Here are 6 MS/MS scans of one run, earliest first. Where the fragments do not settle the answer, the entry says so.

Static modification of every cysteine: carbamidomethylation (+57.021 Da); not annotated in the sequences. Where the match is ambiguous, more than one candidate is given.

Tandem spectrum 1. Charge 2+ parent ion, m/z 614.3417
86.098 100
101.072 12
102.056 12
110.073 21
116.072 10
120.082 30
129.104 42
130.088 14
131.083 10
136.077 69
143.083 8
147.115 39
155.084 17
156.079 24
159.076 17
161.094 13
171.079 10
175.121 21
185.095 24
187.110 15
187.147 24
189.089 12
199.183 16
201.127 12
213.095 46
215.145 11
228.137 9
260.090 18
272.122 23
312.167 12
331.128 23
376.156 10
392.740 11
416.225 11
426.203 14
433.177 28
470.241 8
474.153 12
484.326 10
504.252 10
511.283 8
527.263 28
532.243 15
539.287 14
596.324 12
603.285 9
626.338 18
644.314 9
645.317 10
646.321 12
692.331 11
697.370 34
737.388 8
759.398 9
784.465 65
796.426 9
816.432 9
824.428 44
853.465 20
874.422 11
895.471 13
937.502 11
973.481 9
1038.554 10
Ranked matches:
  ASGDLPEAQIVK - fair
Measured neutral mass: 1226.669 Da
Ion assignments:
  86.098 imm L/I
  784.465 y7
  129.104 y1-H2O
  147.115 y1
  331.128 b4
  260.090 int(SGD)
  159.076 b2
  130.088 y1-NH3
  539.287 int(PEAQI)
  426.203 b5-H2O
  101.072 imm Q
  102.056 imm E
  392.740 y7++
  131.083 a2

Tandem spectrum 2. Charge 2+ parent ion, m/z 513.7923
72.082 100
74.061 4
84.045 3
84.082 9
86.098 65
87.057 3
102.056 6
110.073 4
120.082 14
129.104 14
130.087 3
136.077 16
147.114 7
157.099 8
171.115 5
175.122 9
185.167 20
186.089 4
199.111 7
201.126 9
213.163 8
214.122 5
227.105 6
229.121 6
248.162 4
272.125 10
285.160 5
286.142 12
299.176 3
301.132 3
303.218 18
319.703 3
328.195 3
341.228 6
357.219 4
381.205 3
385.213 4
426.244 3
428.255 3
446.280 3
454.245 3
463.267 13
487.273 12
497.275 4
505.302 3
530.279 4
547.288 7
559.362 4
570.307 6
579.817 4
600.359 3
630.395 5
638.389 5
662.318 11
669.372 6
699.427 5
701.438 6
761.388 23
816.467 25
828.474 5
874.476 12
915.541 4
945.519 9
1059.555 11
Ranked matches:
  TPEVLPGWK - good
Monoisotopic mass: 1025.5546 Da
Measured neutral mass: 1025.570 Da
Cleavage: one end was not made by the enzyme
Ion assignments:
  72.082 imm V
  86.098 imm L/I
  129.104 y1-H2O
  463.267 y8++
  487.273 y4
  84.082 imm K-NH3
  147.114 y1
  199.111 b2
  102.056 imm E
  699.427 y6
  171.115 a2
  828.474 y7
  74.061 a1
  130.087 y1-NH3
  84.045 imm E-H2O
  600.359 y5

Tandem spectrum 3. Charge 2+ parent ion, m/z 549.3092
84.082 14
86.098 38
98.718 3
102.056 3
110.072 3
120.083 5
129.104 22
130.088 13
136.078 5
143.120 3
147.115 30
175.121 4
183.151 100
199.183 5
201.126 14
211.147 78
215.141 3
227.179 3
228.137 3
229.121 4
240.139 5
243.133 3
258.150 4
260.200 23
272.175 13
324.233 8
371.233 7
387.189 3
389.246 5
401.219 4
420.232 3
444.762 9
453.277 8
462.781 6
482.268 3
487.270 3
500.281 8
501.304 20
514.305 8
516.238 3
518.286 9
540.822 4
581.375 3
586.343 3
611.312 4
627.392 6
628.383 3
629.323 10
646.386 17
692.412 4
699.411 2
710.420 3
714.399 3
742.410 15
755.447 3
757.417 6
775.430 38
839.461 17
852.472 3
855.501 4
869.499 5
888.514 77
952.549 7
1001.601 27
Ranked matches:
  DLNQLLEPR - good
Monoisotopic mass: 1096.5877 Da
Measured neutral mass: 1096.604 Da
Cleavage: one end was not made by the enzyme
Ion assignments:
  86.098 imm L/I
  201.126 a2
  272.175 y2
  514.305 y4
  627.392 y5
  869.499 y7
  229.121 b2
  175.121 y1
  401.219 y3
  755.447 y6
  102.056 imm E
  852.472 y7-NH3

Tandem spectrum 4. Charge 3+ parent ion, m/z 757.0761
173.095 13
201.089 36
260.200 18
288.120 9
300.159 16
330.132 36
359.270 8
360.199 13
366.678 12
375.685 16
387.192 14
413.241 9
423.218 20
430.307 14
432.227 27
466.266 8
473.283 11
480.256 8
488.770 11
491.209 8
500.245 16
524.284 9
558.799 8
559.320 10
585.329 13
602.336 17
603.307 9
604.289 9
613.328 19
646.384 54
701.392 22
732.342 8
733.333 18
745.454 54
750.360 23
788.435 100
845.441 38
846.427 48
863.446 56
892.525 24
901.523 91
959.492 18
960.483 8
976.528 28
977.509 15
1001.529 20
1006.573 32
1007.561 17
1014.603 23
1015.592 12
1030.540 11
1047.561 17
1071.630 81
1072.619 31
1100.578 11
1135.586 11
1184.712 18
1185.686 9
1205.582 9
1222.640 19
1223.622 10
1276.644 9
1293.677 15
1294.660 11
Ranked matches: not identified
Measured neutral mass: 2268.206 Da

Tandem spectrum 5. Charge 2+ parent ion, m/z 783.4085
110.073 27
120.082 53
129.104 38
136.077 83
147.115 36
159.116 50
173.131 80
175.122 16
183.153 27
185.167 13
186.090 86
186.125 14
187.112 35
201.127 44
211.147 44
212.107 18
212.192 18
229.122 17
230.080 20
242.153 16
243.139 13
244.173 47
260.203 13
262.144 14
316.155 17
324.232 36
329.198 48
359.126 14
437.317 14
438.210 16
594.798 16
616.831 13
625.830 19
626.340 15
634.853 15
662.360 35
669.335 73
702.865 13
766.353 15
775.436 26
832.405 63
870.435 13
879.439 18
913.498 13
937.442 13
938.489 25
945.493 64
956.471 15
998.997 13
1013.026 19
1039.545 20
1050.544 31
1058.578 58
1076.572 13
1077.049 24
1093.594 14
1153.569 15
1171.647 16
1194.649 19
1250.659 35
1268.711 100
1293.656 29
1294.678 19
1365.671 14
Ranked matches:
  SIDPNTYITWIDK - firm
Monoisotopic mass: 1564.7773 Da
Measured neutral mass: 1564.802 Da
Cleavage: one end was not made by the enzyme
Ion assignments:
  136.077 imm Y
  173.131 a2
  201.127 b2
  129.104 y1-H2O
  147.115 y1
  662.360 y5
  1250.659 y10
  775.436 y6
  938.489 y7
  1039.545 y8
  625.830 y10++
  316.155 b3
  1153.569 y9
  262.144 y2
  1365.671 y11
  616.831 y10-H2O++

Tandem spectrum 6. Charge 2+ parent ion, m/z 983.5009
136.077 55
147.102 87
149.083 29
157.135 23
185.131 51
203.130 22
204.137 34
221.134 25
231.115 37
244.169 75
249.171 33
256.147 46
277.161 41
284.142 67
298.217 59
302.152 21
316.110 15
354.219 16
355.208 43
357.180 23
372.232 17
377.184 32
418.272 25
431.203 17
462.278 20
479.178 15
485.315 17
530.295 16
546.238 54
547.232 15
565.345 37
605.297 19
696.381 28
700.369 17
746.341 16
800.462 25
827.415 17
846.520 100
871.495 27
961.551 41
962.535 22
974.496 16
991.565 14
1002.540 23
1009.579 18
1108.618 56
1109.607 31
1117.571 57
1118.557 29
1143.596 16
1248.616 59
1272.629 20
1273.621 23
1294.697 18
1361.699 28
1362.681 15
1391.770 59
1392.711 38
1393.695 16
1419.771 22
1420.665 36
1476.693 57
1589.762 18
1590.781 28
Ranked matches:
  FTAGIDLMDMASDILQPK - firm
Monoisotopic mass: 1964.9587 Da
Measured neutral mass: 1964.987 Da
Cleavage: one end was not made by the enzyme
Ion assignments:
  244.169 y2
  1248.616 y11
  1117.571 y10
  355.208 y3-NH3
  231.115 b2-H2O
  377.184 b4
  1361.699 y12
  871.495 y8
  800.462 y7
  221.134 a2
  1002.540 y9
  357.180 int(AGID)
  302.152 b3-H2O
  605.297 b6
  485.315 y4
  700.369 b7-H2O
  372.232 y3
  974.496 precursor-H2O++
  354.219 y3-H2O

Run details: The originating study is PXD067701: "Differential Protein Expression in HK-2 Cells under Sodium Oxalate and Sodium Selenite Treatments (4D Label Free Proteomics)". The sample was taken from Homo sapiens. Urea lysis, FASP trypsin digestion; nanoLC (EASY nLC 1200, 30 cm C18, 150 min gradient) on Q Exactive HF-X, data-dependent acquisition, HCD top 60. Recorded for this sample: strain: HK-2; material: cells; treatment: sodium oxalate. The peptides result from digestion with trypsin. Ions fragmented via HCD.